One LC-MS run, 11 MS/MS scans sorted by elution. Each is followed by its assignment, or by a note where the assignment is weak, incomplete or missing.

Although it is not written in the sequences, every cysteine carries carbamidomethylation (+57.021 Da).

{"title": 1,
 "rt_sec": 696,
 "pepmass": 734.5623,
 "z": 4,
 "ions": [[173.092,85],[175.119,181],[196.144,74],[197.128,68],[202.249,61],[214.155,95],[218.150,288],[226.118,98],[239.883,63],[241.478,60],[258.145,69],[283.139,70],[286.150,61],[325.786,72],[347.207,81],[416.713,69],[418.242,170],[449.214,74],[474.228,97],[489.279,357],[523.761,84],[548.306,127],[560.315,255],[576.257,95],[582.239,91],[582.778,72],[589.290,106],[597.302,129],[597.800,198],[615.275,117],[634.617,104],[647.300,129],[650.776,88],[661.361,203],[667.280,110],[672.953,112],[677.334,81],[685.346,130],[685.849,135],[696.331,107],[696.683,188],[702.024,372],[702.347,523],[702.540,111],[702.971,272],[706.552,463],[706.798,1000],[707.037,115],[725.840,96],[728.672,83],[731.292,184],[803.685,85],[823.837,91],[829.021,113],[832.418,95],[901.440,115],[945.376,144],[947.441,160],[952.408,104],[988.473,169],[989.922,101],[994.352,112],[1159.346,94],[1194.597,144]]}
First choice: no peptide assigned

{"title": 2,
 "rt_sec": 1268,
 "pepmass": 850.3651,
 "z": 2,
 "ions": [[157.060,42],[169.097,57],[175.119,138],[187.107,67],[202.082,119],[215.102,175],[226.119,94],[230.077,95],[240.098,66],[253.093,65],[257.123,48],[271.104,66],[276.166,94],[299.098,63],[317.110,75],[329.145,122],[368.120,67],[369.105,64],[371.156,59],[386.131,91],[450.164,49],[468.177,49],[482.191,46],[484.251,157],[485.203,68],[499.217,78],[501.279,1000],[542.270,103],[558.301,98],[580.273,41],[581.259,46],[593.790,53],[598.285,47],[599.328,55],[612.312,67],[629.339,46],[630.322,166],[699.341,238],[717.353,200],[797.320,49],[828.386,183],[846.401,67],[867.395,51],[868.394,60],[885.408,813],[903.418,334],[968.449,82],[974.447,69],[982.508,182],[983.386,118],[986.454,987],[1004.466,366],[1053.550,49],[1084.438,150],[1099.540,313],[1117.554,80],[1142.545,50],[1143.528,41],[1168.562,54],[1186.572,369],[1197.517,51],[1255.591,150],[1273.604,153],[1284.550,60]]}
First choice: VDNSSLTGES[+79.9663]EPQTR - probable
Peaks accounted for: 501.279 [y4], 986.454 [y9-98], 885.408 [b9-18], 1186.572 [y11-98], 903.418 [b9], 1099.540 [y10-98], 699.341 [b7-18], 717.353 [b7], 828.386 [y7-98], 215.102 [b2], 630.322 [y5], 484.251 [y4-17], 1273.604 [y12-98], 1084.438 [y9], 175.119 [y1], 329.145 [b3], 202.082 [internal NS], 983.386 [y8], 230.077 [internal DN], 276.166 [y2], 226.119 [internal PQ], 317.110 [internal DNS], 485.203 [b5-18], 612.312 [y5-18], 187.107 [a2], 299.098 [internal DNS-18], 1284.550 [y11], 593.790 [y11-98(2+)], 1197.517 [y10], 797.320 [y6], 598.285 [b6-18]

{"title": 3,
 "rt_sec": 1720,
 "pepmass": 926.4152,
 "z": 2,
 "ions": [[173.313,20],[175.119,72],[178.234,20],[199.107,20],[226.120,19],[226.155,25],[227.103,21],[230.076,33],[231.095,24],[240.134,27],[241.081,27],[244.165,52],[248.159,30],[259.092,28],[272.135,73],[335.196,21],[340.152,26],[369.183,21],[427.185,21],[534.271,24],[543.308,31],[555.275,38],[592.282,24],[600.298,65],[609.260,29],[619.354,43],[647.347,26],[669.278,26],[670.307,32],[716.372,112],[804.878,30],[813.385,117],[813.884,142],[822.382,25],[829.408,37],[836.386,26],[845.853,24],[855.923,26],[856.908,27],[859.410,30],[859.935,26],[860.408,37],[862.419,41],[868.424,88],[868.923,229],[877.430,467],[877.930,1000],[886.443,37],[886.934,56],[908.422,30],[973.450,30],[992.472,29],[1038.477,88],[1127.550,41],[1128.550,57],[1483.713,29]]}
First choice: RDVYLS[+79.9663]PRDDGYSTK - secure
Peaks accounted for: 877.430 [p-98(2+)], 716.372 [b6-98], 1038.477 [y9], 272.135 [b2], 600.298 [b10-98(2+)], 619.354 [a5], 555.275 [y5], 670.307 [y6], 248.159 [y2], 647.347 [b5], 669.278 [b11-17(2+)], 534.271 [b4], 335.196 [y3]

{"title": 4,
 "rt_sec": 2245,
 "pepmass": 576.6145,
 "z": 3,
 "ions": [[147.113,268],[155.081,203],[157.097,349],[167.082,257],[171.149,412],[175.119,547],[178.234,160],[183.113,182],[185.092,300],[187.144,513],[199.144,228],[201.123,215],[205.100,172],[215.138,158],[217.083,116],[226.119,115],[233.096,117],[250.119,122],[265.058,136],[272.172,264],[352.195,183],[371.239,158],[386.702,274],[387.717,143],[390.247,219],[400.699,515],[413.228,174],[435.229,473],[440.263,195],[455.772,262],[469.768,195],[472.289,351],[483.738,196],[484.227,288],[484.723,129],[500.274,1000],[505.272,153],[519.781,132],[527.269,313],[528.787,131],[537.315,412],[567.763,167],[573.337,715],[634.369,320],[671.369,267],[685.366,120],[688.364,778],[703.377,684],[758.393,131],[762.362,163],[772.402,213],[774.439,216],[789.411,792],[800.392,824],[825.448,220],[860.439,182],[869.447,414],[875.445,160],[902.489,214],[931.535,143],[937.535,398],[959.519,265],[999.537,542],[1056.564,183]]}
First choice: VVTMAEPGAAS[+79.9663]PPPPAR - secure
Peaks accounted for: 500.274 [y11-98(2+)], 175.119 [y1], 999.537 [y11-98], 171.149 [a2], 537.315 [y5], 634.369 [y6], 199.144 [b2], 902.489 [y10-98], 440.263 [y4], 352.195 [y7-98(2+)], 387.717 [y8-98(2+)], 226.119 [internal PGA]
Another precursor seems to contribute: KGEKDIPGLTDTTVPR (3+, m/z 576.32): 272.172 [y2], 371.239 [y3], 472.289 [y4], 573.337 [y5], 671.369 [b6], 688.364 [y6], 789.411 [y7], 825.448 [b8], 959.519 [y9], 1056.564 [y10]

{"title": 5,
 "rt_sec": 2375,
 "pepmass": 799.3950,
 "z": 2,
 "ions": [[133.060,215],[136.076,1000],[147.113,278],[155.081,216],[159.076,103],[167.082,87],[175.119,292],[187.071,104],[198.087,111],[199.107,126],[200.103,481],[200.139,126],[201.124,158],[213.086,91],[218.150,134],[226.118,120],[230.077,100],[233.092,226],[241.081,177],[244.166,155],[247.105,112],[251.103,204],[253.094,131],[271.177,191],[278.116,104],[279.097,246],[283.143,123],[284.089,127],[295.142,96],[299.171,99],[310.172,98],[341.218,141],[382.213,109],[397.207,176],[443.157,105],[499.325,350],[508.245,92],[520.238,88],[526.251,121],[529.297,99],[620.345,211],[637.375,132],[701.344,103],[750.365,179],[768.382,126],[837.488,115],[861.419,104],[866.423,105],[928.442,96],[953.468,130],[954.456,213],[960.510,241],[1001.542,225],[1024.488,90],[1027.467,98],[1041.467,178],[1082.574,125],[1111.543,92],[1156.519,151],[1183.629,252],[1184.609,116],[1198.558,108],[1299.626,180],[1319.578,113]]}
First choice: AGAVTSSASLSS[+79.9663]PALAK - favoured; or AGAVTSSASLS[+79.9663]SPALAK - outside chance
The doubt is over which residue is modified.
Peaks accounted for (first sequence): 200.103 [b3], 499.325 [y5], 147.113 [y1], 271.177 [a4], 1299.626 [y13], 201.124 [y2-17], 218.150 [y2], 953.468 [y9], 200.139 [y2-18], 382.213 [b5-18], 1198.558 [y12], 866.423 [y8], 299.171 [b4], 1111.543 [y11], 1024.488 [y10]
Another precursor seems to contribute: YDYNSGEELESYK (2+, m/z 798.84): 279.097 [b2], 397.207 [y3], 526.251 [y4], 768.382 [y6], 1041.467 [y9]

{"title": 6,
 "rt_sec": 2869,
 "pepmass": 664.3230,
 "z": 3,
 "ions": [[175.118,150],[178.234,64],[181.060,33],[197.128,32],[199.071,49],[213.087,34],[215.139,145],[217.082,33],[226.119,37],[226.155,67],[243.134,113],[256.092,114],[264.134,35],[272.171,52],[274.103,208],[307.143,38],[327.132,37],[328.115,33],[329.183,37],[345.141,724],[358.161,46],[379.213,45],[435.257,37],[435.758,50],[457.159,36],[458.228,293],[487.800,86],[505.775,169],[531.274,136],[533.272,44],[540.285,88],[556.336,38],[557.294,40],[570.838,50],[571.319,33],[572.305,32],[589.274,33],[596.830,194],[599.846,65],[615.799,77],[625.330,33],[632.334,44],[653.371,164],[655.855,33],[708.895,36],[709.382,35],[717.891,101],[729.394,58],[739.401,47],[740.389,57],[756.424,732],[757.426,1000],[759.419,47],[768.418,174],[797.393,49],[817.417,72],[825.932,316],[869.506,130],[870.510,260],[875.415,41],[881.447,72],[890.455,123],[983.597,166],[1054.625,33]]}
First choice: IEDTEIIS[+79.9663]PVAERPGER - secure
Peaks accounted for: 825.932 [y15-98(2+)], 458.228 [y4], 596.830 [y11-98(2+)], 768.418 [y14-98(2+)], 505.775 [y9(2+)], 653.371 [y12-98(2+)], 175.118 [y1], 215.139 [a2], 890.455 [y16-98(2+)], 243.134 [b2], 717.891 [y13-98(2+)], 540.285 [y10-98(2+)], 817.417 [y14(2+)], 797.393 [y7-17], 358.161 [b3], 589.274 [y10(2+)]

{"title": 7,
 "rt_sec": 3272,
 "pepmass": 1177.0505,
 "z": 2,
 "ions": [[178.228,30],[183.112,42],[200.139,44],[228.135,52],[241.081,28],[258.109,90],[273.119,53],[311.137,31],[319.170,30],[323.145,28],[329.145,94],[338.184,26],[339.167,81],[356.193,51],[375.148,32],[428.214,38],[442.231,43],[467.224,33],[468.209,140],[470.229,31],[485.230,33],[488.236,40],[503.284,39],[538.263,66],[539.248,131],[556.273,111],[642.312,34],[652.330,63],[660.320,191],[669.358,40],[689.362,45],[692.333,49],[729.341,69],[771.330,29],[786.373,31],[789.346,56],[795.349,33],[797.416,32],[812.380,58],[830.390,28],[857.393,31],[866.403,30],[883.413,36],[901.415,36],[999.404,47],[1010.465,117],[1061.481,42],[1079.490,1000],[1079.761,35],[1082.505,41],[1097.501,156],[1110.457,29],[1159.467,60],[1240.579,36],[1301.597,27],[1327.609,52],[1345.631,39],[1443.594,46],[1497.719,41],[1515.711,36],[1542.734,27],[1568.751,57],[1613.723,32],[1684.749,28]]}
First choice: QVQEAIAGISSAAQATS[+79.9663]PTDEAK - secure
Peaks accounted for: 660.320 [y6], 468.209 [b4-17], 539.248 [b5-17], 556.273 [b5], 329.145 [internal QEA], 339.167 [b3-17], 729.341 [y7-98], 538.263 [b5-18], 652.330 [b6-17], 228.135 [b2], 356.193 [b3], 999.404 [y9], 1443.594 [y14], 200.139 [a2], 442.231 [internal QEAI], 669.358 [b6], 1345.631 [y14-98], 428.214 [internal VQEA], 642.312 [y6-18], 467.224 [b4-18], 797.416 [b8], 311.137 [internal QEA-18], 830.390 [y8-98], 1684.749 [y17], 338.184 [b3-18]

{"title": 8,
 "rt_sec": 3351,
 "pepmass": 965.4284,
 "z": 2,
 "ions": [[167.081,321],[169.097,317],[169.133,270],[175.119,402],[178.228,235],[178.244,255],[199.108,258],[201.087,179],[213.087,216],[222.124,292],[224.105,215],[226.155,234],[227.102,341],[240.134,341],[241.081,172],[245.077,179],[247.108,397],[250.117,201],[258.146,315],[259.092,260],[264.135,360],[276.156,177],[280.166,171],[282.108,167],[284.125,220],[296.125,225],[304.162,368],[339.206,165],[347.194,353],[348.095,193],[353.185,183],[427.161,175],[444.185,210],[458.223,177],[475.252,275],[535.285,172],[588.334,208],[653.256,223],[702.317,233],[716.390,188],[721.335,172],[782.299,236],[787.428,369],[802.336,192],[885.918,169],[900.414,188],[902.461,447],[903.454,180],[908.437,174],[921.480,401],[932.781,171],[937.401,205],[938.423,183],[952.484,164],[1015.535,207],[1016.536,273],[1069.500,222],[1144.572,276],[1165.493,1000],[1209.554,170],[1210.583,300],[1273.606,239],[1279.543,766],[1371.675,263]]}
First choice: QYTS[+79.9663]PEEIDAQLQAEK - favoured; or QYT[+79.9663]SPEEIDAQLQAEK - outside chance; or QY[+79.9663]TSPEEIDAQLQAEK - outside chance
The doubt is over which residue is modified.
Peaks accounted for (first sequence): 902.461 [y8], 787.428 [y7], 264.135 [a2], 347.194 [y3], 258.146 [y2-18], 1144.572 [y10], 475.252 [y4], 1273.606 [y11], 588.334 [y5], 1015.535 [y9], 716.390 [y6], 276.156 [y2], 458.223 [y4-17]

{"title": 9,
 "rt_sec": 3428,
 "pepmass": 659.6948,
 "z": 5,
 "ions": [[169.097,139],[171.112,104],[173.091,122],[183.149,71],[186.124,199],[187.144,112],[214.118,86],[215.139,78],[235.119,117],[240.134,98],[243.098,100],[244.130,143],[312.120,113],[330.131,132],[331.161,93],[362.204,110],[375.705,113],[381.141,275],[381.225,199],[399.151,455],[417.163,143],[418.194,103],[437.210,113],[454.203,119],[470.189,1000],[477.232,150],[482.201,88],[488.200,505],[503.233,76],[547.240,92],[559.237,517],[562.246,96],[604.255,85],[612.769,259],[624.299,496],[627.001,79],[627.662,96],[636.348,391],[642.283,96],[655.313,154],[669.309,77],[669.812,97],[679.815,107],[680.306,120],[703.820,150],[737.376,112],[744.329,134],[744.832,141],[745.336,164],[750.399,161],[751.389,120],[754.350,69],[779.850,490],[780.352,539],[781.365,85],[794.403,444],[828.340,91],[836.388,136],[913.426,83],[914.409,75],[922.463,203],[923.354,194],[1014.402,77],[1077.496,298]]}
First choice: T[+79.9663]PSELHNDNFSLSTIAEGSHPNDDPSAPHK - favoured; or TPS[+79.9663]ELHNDNFSLSTIAEGSHPNDDPSAPHK - outside chance; or TPSELHNDNFS[+79.9663]LSTIAEGSHPNDDPSAPHK - outside chance
The doubt is over which residue is modified.
Peaks accounted for (first sequence): 780.352 [y15(2+) iso1], 779.850 [y15(2+)], 636.348 [y6], 1077.496 [y10], 612.769 [b11-98(2+)], 381.225 [y3], 745.336 [y14(2+) iso2], 744.832 [y14(2+) iso1], 836.388 [y16(2+)], 744.329 [y14(2+)], 679.815 [y13(2+)], 669.812 [b12-98(2+) iso1], 669.309 [b12-98(2+)]

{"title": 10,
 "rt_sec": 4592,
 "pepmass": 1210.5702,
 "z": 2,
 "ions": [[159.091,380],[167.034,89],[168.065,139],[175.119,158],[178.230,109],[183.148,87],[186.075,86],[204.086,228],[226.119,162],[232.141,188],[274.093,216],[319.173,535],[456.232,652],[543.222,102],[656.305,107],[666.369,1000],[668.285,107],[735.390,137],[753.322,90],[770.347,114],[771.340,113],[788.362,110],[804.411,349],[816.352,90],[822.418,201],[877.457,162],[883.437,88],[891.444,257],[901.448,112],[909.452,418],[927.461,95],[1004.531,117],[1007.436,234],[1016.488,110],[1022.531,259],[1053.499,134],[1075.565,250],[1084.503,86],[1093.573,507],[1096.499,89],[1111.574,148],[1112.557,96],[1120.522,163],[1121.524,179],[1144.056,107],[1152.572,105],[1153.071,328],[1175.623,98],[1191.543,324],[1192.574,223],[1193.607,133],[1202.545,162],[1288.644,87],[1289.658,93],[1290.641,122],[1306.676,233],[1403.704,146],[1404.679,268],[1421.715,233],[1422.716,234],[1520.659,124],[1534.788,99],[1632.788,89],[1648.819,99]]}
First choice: LSWGTENLDNVALSSS[+79.9663]PIHSGR - secure
Peaks accounted for: 666.369 [y6], 456.232 [y4], 319.173 [y3], 1093.573 [y11-98], 909.452 [y9-98], 159.091 [Imm-W], 1191.543 [y11], 1404.679 [y13], 1022.531 [y10-98], 1007.436 [y9], 1422.716 [y14-98 iso1], 1421.715 [y14-98], 1306.676 [y13-98], 822.418 [y8-98], 232.141 [y2], 1121.524 [y10 iso1], 1120.522 [y10], 175.119 [y1], 735.390 [y7-98], 1290.641 [y12], 770.347 [b7-18], 771.340 [b7-17], 901.448 [b8], 788.362 [b7], 1016.488 [b9], 656.305 [b6-18], 1648.819 [y16-98], 1534.788 [y15-98], 816.352 [y7-17], 1632.788 [y15], 883.437 [b8-18]

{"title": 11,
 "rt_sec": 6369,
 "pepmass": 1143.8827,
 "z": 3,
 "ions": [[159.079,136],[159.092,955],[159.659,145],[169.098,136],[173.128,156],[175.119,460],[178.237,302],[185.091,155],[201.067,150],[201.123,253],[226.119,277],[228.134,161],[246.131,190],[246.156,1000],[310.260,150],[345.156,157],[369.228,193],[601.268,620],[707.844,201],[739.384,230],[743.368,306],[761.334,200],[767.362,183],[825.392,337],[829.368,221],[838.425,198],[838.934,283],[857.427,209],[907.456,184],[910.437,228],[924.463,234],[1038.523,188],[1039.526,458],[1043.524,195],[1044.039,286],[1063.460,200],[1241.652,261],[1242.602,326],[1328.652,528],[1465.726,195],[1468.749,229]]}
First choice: LSWGTENLDNVALSSS[+79.9663]PIHSGFLVSFMVDAR - uncertain; or LSWGTENLDNVALSS[+79.9663]SPIHSGFLVSFMVDAR - outside chance; or LSWGTENLDNVALS[+79.9663]SSPIHSGFLVSFMVDAR - outside chance; or LSWGT[+79.9663]ENLDNVALSSSPIHSGFLVSFMVDAR - outside chance
The doubt is over which residue is modified.
Peaks accounted for (first sequence): 246.156 [y2], 159.092 [Imm-W], 175.119 [y1], 825.392 [y7], 201.123 [b2], 924.463 [y8], 1465.726 [y13], 345.156 [internal WGT], 173.128 [a2]

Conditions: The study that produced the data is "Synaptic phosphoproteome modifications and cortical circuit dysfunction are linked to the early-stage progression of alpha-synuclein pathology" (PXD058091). The sample analysed here came from Mus musculus. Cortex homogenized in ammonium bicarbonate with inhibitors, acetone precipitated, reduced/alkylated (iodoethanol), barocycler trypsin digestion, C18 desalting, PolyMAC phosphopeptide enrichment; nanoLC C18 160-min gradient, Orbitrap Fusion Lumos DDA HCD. Recorded for this sample: strain: C57; material: sensorimotor cortex homogenate; treatment: monomeric alpha-synuclein (control); time: 3 months post-injection; extract: phosphopeptide enrichment (PolyMAC). Peptides were produced with trypsin as the protease. The mass spectrometer used was Orbitrap Fusion Lumos, with HCD as the fragmentation method.